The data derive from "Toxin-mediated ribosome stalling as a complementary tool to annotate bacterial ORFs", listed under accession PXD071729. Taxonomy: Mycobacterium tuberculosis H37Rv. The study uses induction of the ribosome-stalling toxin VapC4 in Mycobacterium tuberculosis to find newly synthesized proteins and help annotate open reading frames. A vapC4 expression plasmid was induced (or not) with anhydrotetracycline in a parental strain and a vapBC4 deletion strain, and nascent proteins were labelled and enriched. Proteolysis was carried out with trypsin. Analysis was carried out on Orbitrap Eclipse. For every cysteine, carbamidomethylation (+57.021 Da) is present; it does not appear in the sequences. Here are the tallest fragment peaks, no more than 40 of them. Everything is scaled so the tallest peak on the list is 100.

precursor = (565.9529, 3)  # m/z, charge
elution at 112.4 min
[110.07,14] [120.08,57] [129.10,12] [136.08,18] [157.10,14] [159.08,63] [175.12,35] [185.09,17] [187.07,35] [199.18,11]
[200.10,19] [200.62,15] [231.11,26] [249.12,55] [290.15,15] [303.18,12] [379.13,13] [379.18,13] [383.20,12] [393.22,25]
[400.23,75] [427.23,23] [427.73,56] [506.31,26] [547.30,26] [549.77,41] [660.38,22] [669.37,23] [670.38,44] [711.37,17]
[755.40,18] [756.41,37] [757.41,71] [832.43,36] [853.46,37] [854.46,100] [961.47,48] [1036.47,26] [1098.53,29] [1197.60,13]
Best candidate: DAAQIVHEGDIFPGAR 0.99
Mods: none
Chemical formula: C74H114N22O24
Monoisotopic mass: 1694.8376 Da
Precursor mass error: -0.4 ppm
Share of listed intensity explained: 55%
Cleavages seen: 10 of 15
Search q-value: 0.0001
Source protein: tRNA (adenine(58)-N(1))-methyltransferase TrmI (trmI, P9WFZ1)
Position in protein: 87-102
Neutral mass: 1694.837 Da
What each peak is: 110.07 -> imm H; 120.08 -> imm F; 159.08 -> a2; 175.12 -> y1; 187.07 -> b2; 200.10 -> internal AQ; 200.62 -> y4++; 303.18 -> y3; 383.20 -> y4-NH3; 400.23 -> y4; 547.30 -> y5; 549.77 -> y10++; 660.38 -> y6; 711.37 -> y13-NH3++; 755.40 -> y14++; 757.41 -> y7-H2O; 832.43 -> y8; 961.47 -> y9; 1036.47 -> b10; 1098.53 -> y10; 1197.60 -> y11